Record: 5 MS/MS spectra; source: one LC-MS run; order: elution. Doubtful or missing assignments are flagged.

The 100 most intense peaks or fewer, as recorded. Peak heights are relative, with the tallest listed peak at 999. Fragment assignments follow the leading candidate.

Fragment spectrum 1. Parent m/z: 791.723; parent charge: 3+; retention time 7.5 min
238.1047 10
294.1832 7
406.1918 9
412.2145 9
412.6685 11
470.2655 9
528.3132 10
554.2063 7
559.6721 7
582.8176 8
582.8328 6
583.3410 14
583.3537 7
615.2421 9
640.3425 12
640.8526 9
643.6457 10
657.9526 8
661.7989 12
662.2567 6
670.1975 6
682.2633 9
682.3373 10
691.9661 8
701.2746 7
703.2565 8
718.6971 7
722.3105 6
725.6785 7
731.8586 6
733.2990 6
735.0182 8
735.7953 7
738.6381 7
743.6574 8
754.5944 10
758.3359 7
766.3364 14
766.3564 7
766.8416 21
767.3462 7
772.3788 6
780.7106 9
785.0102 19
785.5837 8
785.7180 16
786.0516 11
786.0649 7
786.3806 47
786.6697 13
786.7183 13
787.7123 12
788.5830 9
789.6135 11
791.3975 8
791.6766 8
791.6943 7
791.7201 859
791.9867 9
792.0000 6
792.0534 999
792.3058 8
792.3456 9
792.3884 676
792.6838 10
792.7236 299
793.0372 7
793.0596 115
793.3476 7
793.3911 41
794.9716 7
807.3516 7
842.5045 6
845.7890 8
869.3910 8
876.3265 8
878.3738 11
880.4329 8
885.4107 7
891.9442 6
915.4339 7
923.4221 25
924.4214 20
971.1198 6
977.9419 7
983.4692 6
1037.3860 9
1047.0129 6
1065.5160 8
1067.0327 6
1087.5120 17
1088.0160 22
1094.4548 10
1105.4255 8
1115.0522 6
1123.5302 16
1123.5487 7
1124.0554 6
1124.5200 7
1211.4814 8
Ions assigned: 807.3516 is y7, 878.3738 is y8 +A, 1094.4548 is y10 +ES, 766.3564 is y14^2, 923.4221 is y17^2 +GEK, 1087.5120 is y20^2 +TQV, 528.3132 is b5, 470.2655 is b9^2, 582.8328 is b11^2 +PK, 640.3425 is b12^2 +D, 891.9442 is b17^2, 412.2145 is b4-NH3, 785.7180 is precursor-H2O^3, 791.7201 is precursor^3, 786.0516 is precursor-H2O^3 iso1, 792.0534 is precursor^3 iso1, 792.3884 is precursor^3 iso2, 792.7236 is precursor^3 iso3, 1088.0160 is y20^2 iso1
Candidate: KATQVGEKPPKDESASEESEAR 0.99

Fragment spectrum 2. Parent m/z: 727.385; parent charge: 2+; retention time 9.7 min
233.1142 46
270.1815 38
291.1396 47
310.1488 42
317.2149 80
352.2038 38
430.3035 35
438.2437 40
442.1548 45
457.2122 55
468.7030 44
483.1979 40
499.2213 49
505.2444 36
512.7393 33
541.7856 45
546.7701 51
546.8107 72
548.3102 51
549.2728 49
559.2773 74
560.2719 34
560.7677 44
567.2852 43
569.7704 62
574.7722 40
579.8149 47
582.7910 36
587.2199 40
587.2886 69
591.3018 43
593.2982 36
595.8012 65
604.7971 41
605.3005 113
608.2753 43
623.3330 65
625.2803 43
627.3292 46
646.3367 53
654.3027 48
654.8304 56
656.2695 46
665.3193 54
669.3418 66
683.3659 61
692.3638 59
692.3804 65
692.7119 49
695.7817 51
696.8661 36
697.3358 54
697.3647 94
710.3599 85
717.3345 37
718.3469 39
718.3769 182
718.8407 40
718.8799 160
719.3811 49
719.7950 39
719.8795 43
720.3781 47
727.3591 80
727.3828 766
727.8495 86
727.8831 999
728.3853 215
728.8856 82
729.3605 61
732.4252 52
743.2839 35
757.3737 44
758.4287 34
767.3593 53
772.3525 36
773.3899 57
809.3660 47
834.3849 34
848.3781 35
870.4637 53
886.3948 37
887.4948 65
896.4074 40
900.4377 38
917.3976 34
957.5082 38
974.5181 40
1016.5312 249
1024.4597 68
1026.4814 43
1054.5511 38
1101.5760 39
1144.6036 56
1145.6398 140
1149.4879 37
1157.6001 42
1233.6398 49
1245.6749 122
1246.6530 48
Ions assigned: 317.2149 is y3 +AVK, 430.3035 is y4 +L, 758.4287 is y7 +AEQ, 887.4948 is y8 +E, 1016.5312 is y9 +E, 1144.6036 is y10 +K, 1245.6749 is y11 +T, 623.3330 is y11^2, 310.1488 is b3 +AHT, 438.2437 is b4 +K, 567.2852 is b5 +E, 767.3593 is b7 +EA, 896.4074 is b8 +E, 1024.4597 is b9 +Q, 512.7393 is b9^2, 604.7971 is b11^2 +LA, 870.4637 is y8-NH3, 683.3659 is y12-NH3^2, 549.2728 is b5-H2O, 560.2719 is b10-H2O^2, 560.7677 is b10-NH3^2, 595.8012 is b11-H2O^2, 718.3769 is precursor-H2O^2, 727.3828 is precursor^2, 718.8799 is precursor-H2O^2 iso1, 719.3811 is precursor-H2O^2 iso2, 719.8795 is precursor-H2O^2 iso3, 727.8831 is precursor^2 iso1, 728.3853 is precursor^2 iso2, 728.8856 is precursor^2 iso3
Candidate: AHTKEEAEQLAVK 0.99

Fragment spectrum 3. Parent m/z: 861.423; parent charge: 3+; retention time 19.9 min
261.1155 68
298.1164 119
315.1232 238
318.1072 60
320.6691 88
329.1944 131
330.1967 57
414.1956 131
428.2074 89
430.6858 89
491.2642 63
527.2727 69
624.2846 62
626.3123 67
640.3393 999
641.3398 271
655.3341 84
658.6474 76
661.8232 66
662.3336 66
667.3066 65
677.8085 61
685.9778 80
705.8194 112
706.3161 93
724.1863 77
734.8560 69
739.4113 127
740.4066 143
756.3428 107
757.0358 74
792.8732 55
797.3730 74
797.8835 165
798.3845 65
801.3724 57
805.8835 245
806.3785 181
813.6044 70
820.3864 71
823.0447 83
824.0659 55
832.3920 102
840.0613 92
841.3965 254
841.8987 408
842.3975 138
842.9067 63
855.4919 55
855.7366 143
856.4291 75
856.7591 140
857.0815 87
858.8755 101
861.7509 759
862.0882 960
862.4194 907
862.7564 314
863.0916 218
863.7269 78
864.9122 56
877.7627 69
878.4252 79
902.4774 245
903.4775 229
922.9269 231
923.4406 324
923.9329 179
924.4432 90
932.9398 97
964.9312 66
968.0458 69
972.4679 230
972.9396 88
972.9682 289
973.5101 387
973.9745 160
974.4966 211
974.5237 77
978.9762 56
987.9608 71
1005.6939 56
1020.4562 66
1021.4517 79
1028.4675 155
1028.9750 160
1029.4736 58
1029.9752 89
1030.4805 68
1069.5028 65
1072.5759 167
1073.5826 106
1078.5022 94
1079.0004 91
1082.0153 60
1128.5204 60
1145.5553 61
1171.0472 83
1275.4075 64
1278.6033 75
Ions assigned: 626.3123 is y11^2, 661.8232 is y12^2 +A, 797.8835 is y15^2 +GSQ, 1028.4675 is y19^2, 315.1232 is b3 +ENA, 428.2074 is b4 +L, 527.2727 is b5 +V, 655.3341 is b6 +Q, 1069.5028 is y20-NH3^2, 840.0613 is precursor-CH4SO^3, 855.7366 is precursor-NH3^3, 798.3845 is y15^2 iso1, 1028.9750 is y19^2 iso1, 1029.4736 is y19^2 iso2, 1029.9752 is y19^2 iso3
Candidate: ENALVQM(ox)ADGSQAQLAM(ox)SHLNGHK 0.90

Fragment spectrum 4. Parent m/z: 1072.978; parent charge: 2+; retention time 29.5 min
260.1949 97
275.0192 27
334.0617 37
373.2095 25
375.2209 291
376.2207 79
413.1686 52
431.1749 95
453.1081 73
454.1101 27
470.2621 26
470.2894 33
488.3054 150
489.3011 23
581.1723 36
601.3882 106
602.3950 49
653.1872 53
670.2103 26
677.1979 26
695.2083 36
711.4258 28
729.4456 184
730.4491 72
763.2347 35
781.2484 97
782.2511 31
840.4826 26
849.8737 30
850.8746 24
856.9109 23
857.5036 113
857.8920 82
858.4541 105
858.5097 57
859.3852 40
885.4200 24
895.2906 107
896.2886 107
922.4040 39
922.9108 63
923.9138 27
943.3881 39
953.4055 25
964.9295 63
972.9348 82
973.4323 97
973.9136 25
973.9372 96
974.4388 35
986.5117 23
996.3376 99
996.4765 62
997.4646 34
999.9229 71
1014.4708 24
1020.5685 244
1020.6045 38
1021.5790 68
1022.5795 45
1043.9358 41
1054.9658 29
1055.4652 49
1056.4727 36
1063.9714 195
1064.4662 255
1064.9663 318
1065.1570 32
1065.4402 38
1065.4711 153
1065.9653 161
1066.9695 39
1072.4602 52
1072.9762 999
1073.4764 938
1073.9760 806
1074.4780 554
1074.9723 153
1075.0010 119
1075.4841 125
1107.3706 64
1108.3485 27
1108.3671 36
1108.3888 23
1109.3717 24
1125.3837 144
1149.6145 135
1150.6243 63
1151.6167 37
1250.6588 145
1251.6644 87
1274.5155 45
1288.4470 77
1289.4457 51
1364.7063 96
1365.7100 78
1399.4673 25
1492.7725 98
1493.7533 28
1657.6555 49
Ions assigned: 260.1949 is y2 +IK, 375.2209 is y3 +D, 488.3054 is y4 +L, 601.3882 is y5 +L, 470.2894 is y4-H2O, 376.2207 is y3 iso1, 602.3950 is y5 iso1
Candidate: C(cam)EM(ox)EAQNQEYNMLLDIK 0.55 / C(cam)EMEAQNQEYNM(ox)LLDIK 0.35

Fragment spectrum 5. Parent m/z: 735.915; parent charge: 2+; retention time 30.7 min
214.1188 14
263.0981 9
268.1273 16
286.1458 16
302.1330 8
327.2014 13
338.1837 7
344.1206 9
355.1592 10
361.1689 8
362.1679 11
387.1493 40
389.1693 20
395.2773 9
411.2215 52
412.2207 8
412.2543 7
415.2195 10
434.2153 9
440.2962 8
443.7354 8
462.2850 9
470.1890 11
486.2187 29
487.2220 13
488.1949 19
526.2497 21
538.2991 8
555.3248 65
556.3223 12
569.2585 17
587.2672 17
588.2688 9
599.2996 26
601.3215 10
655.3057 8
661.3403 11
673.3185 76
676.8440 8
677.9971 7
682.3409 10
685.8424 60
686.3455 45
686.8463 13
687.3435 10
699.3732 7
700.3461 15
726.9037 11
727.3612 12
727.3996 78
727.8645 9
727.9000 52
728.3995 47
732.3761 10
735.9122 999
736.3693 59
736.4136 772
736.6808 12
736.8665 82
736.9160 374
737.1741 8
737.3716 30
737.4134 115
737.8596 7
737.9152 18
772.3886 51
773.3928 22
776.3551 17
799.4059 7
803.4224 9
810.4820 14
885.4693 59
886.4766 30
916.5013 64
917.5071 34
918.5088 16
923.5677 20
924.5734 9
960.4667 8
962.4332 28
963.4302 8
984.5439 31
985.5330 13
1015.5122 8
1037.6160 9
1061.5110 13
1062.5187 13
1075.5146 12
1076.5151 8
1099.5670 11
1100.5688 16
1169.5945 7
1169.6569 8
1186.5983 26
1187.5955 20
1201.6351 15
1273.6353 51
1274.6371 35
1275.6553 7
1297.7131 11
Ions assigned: 434.2153 is y3 +MQR, 661.3403 is y5 +LN, 732.3761 is y6 +A, 803.4224 is y7 +A, 916.5013 is y8 +L, 1201.6351 is y11 +GLD, 601.3215 is y11^2, 440.2962 is b4, 555.3248 is b5 +D, 810.4820 is b8 +LAA, 923.5677 is b9 +L, 462.2850 is b9^2, 1037.6160 is b10 +N, 286.1458 is y2-NH3, 538.2991 is b5-NH3, 726.9037 is precursor-H2O^2, 727.3996 is precursor-NH3^2, 735.9122 is precursor^2, 727.9000 is precursor-NH3^2 iso1, 728.3995 is precursor-NH3^2 iso2, 736.4136 is precursor^2 iso1, 736.9160 is precursor^2 iso2, 737.4134 is precursor^2 iso3, 917.5071 is y8 iso1, 918.5088 is y8 iso2, 924.5734 is b9 iso1
Candidate: RIGLDLAALNMQR 0.99
Apparently also in the isolation window: TPSSDVLVFDYTK (2+), giving 411.2215 is y3, 488.1949 is b5, 526.2497 is y4, 587.2672 is b6, 673.3185 is y5, 700.3461 is b7, 772.3886 is y6, 885.4693 is y7, 984.5439 is y8, 1061.5110 is b10, 1099.5670 is y9, 1186.5983 is y10, 1273.6353 is y11

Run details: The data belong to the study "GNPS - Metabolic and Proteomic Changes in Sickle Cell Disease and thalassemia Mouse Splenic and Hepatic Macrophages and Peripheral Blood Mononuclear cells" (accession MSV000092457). Organism of origin: Mus musculus. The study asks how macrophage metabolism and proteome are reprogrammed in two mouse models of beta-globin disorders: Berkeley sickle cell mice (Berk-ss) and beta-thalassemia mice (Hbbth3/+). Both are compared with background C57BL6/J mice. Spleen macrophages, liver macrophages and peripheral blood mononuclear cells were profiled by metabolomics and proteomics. Peptides were generated by digestion with trypsin. The mass spectrometer was timsTOF Pro 2.